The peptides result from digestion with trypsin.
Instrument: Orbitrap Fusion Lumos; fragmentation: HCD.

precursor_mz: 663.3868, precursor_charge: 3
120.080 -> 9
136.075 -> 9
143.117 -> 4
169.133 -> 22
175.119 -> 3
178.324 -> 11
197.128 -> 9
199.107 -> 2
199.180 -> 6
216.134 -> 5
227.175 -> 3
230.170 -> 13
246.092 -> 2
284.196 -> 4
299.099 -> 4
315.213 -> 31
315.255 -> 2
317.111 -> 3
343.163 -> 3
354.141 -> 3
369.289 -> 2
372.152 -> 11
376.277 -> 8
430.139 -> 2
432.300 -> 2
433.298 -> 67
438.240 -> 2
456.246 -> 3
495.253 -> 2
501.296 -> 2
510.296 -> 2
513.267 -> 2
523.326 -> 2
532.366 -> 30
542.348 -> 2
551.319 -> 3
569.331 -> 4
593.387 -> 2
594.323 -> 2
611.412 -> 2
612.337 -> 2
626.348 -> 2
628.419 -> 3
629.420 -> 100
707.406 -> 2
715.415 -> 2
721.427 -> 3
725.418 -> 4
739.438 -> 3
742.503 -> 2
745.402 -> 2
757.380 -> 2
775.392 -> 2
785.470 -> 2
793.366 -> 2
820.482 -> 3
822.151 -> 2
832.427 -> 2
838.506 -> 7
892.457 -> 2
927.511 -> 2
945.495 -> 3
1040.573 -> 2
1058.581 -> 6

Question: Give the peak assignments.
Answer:
y_1+	376.277
y_2+	433.298
y_3+	532.366
y_4+	629.420
y_4++	315.213
y_5+	742.503
b_2+	227.175
b_3+	284.196
b_6+	569.331
b_8+	739.438
b_9+	838.506
b_11+	1058.581
y_4-H2O+	611.412
b_6-H2O+	551.319
b_8-H2O+	721.427
b_11-H2O+	1040.573
a_2+	199.180
internal PV-CO	169.133
internal PV	197.128
internal GMG	246.092
internal GLGD	343.163
imm. Y	136.075
whole tag	230.170

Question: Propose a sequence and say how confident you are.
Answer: ILGLGDLGVYGMGIPVGK(tmt)
Posterior probability: 99%

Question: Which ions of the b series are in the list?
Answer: b2, b3, b6, b8, b9 and b11.